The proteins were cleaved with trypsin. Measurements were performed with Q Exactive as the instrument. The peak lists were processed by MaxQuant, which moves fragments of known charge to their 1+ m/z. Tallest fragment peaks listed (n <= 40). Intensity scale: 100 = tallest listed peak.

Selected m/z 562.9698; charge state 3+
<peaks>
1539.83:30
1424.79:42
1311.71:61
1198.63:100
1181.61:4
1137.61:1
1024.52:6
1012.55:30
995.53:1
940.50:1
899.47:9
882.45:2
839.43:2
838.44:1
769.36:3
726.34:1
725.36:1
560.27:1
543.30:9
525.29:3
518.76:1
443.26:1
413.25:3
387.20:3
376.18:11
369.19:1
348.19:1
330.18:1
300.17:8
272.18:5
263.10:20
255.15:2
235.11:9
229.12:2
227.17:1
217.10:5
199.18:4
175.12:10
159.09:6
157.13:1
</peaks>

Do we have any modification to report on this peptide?
None to report.

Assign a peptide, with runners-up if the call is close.
FDLLWLIQDRPDR, 99%

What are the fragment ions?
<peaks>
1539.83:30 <y12>
1424.79:42 <y11>
1311.71:61 <y10>
1198.63:100 <y9>
1181.61:4 <y9-17>
1137.61:1 <n/a>
1024.52:6 <n/a>
1012.55:30 <y8>
995.53:1 <n/a>
940.50:1 <n/a>
899.47:9 <y7>
882.45:2 <n/a>
839.43:2 <n/a>
838.44:1 <n/a>
769.36:3 <y6-17>
726.34:1 <n/a>
725.36:1 <n/a>
560.27:1 <n/a>
543.30:9 <y4>
525.29:3 <y4-18>
518.76:1 <n/a>
443.26:1 <n/a>
413.25:3 <LLW internal>
387.20:3 <y3>
376.18:11 <b3>
369.19:1 <y3-18>
348.19:1 <a3>
330.18:1 <n/a>
300.17:8 <LW internal>
272.18:5 <LW-28 internal>
263.10:20 <b2>
255.15:2 <n/a>
235.11:9 <a2>
229.12:2 <DL internal>
227.17:1 <LL internal>
217.10:5 <n/a>
199.18:4 <LL-28 internal>
175.12:10 <y1>
159.09:6 <imm. W>
157.13:1 <n/a>
</peaks>